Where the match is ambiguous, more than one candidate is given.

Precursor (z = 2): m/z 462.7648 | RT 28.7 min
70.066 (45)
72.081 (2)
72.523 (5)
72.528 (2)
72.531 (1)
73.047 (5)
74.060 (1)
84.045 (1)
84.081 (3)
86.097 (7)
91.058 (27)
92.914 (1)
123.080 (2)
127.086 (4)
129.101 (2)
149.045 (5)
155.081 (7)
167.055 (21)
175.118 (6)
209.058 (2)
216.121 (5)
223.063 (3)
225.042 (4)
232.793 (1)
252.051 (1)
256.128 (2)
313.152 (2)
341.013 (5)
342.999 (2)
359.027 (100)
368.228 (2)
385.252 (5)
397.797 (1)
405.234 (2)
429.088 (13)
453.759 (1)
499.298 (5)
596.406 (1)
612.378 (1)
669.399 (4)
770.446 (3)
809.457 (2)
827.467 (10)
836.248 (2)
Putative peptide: PGTGINPLR (99%)
PTMs: none | Calculated monoisotopic mass: 923.5189 Da | Mass error: -4.1 ppm | Bond coverage: 7 of 8 | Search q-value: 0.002 | Species: Nitrospira moscoviensis | Observed mass: 923.515 Da
Identified fragments: 175.118 = y1+ | 385.252 = y3+ | 499.298 = y4+ | 612.378 = y5+ | 669.399 = y6+ | 770.446 = y7+ | 827.467 = y8+ | 155.081 = b2+ | 256.128 = b3+ | 313.152 = b4+ | 368.228 = y3-NH3+ | 809.457 = y8-H2O+ | 405.234 = y8-H2O++ | 127.086 = a2+ | 453.759 = parent-H2O++ | 70.066 = P immonium | 74.060 = T immonium | 86.097 = L/I immonium

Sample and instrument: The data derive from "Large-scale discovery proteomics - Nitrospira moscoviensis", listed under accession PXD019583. Material from Nitrospira moscoviensis was analysed. Sample conditions: run type: fraction series; strain: M-1; genome: NZ_CP011801.1; material: cells; medium: NOB mineral salts medium with nitrite; setting: membrane bioreactor, steady state; extract: soluble protein fraction, high pH reversed-phase fractionated; fraction: high pH fraction 8. Enzymatic digestion was performed using trypsin. The mass spectrometer used for acquisition was Q Exactive.